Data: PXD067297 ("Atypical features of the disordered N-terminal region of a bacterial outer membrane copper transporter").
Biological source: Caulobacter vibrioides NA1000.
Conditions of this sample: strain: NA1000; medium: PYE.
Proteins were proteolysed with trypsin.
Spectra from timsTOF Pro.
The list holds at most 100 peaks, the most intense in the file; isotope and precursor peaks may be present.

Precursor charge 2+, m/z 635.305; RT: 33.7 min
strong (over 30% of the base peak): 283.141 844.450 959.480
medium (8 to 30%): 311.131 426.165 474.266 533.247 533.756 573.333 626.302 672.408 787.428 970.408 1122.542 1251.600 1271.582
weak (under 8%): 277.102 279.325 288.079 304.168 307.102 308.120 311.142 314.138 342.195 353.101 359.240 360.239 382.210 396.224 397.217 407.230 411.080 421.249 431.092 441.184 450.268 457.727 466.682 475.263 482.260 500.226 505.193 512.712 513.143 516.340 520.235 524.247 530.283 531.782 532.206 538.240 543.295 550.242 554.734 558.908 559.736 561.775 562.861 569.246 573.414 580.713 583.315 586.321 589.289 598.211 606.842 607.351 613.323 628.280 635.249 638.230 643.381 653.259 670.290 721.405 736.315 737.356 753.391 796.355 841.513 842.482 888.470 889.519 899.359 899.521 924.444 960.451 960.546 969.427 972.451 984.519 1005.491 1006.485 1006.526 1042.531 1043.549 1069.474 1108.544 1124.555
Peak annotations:
y3 +IAR	359.240
y4 +D	474.266
y5 +V	573.333
y6 +V	672.408
y7 +D	787.428
y8 +G	844.450
y9 +D	959.480
y10 +Y	1122.542
y10++	561.775
b2 +FY	311.142
b3 +D	426.165
b5 +GD	598.211
b7 +VV	796.355
a2	283.141
prec-H2O++	626.302
Putative IDs:
1. FYDGDVVDIAR	0.99
Modified residues: none
Explained intensity: 44%
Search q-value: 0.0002
Neutral mass: 1268.595 Da
Residues whose order the peaks leave open: I9-R11